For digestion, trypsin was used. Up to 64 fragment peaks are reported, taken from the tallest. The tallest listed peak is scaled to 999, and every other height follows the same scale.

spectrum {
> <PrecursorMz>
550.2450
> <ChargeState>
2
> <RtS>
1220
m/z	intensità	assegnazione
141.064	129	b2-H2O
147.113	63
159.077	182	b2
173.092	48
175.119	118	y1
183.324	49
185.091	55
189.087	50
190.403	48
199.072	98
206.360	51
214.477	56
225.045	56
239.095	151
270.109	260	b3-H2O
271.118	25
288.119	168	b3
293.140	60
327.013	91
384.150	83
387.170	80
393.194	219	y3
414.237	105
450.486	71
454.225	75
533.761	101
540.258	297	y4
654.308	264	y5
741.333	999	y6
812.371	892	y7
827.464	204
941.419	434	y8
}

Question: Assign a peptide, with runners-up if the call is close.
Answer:
1. ASEASNFSMR | firm